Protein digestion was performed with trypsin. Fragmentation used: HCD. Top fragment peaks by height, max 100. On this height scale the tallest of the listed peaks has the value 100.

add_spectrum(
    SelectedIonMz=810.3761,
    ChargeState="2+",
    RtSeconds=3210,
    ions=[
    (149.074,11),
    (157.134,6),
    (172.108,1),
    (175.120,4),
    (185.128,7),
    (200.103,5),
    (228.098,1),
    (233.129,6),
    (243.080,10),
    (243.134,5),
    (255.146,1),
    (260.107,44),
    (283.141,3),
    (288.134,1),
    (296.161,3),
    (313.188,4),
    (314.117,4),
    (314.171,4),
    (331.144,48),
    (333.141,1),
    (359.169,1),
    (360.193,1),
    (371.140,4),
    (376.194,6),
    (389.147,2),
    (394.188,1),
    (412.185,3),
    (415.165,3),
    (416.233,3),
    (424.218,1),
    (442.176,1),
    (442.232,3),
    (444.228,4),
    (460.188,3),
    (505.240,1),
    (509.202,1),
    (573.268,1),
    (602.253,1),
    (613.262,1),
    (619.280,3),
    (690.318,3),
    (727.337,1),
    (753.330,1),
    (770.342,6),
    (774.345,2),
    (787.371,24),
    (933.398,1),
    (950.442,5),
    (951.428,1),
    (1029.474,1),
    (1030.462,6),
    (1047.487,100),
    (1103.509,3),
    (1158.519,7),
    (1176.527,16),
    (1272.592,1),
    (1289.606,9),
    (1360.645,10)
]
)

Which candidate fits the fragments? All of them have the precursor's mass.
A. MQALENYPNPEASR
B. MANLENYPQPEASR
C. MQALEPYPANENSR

Option C.

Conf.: confident, 99%
Fragment ions:
int AL-28	157.134
int QA-28	172.108
y1	175.120
int AL	185.128
int QA	200.103
b2-17	243.080
int LE	243.134
b2	260.107
int PAN	283.141
int ALE-18	296.161
int QAL	313.188
b3-17	314.117
int ALE	314.171
b3	331.144
y3-17	359.169
y3	376.194
y7^2+	394.188
int PANE	412.185
a4	416.233
int QALE	442.232
b4	444.228
y4	505.240
b5	573.268
y5-17	602.253
int PANENS	613.262
y5	619.280
y6	690.318
y7-17	770.342
y7	787.371
y8-17	933.398
y8	950.442
y9-18	1029.474
y9-17	1030.462
y9	1047.487
y10-18	1158.519
y10	1176.527
y11-17	1272.592
y11	1289.606
y12	1360.645